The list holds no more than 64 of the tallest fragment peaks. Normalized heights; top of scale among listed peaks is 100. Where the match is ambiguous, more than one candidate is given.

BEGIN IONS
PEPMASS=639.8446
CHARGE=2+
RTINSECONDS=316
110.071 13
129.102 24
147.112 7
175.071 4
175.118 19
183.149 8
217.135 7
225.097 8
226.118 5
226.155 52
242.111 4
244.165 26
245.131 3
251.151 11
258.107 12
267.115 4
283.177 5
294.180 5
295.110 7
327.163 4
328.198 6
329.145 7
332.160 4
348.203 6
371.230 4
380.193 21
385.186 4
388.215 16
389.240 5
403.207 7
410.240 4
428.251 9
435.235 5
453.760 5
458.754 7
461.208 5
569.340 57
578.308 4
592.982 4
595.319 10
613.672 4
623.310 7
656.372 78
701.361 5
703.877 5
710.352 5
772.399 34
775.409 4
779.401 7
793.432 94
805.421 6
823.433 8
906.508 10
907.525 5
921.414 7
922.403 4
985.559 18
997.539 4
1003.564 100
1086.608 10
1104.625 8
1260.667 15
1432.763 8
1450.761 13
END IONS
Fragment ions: 110.071 is immonium H | 175.071 is b2 | 175.118 is y1 | 225.097 is int(HS) | 251.151 is int(LH) | 258.107 is b3-H2O | 348.203 is int(PLH) | 388.215 is y7-H2O++ | 435.235 is int(PLHS) | 453.760 is y8++ | 569.340 is y5 | 595.319 is a6 | 623.310 is b6 | 656.372 is y6 | 710.352 is b7 | 775.409 is y7-H2O | 793.432 is y7 | 906.508 is y8 | 985.559 is y9-H2O | 1003.564 is y9 | 1086.608 is y10-H2O | 1104.625 is y10
First choice: SSTPLHSPSPIR, probability 0.99
Mods: none; Calculated mass: 1277.6728 Da; Intensity explained: 57%; Precursor neutral mass: 1277.675 Da

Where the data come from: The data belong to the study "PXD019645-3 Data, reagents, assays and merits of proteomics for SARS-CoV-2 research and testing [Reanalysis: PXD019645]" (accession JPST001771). Experimental condition: material: cells. The proteins were cleaved with trypsin. The instrument in this experiment was Orbitrap Fusion Lumos.